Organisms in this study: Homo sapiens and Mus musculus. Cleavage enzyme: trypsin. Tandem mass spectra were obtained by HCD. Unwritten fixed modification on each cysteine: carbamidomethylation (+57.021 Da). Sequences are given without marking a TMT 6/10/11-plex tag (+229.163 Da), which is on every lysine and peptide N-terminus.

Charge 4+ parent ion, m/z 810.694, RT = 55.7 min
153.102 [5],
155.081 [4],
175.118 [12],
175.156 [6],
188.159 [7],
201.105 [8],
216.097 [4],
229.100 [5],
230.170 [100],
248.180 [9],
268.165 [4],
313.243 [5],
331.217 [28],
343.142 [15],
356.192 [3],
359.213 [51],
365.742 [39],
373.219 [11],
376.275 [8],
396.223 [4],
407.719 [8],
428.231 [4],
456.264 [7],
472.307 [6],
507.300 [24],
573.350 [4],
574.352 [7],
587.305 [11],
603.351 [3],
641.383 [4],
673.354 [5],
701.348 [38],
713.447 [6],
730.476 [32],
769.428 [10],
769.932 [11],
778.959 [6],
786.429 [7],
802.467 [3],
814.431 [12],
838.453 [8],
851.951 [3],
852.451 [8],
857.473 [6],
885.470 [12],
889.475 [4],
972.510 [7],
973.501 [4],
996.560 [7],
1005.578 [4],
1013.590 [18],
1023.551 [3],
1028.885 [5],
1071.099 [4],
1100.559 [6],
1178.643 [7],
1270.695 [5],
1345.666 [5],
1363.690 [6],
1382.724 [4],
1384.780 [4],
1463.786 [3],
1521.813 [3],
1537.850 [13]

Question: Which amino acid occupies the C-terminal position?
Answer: R (arginine).

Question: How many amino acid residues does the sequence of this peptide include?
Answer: 23 residues.

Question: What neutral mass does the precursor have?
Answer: With 1.00728 as the proton mass, (m/z − 1.00728) × 4 = 3238.747 Da.

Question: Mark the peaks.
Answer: 175.118: y1; 373.219: y3; 730.476: y4; 365.742: y4 2+; 1013.590: y7; 507.300: y7 2+; 1270.695: y9; 1537.850: y12; 769.428: y12 2+; 359.213: b1; 456.264: b2; 587.305: b3; 701.348: b4; 814.431: b5; 885.470: b6; 1100.559: b8; 851.951: b11 2+; 356.192: y3-NH3; 713.447: y4-NH3; 996.560: y7-NH3; 331.217: a1; 673.354: a4; 857.473: a6; 155.081: int PG; 201.105: int PM-CO; 216.097: int SQ; 229.100: int PM; 268.165: int PGI; 343.142: int PMN; 396.223: int PGIQ; 472.307: int NK; 603.351: int MNK; 641.383: int PADK; 230.170: cleaved tag; 769.932: y12 2+ isotope

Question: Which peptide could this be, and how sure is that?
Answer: EPMNLASQMNKPGIQEPADKPTR, 99%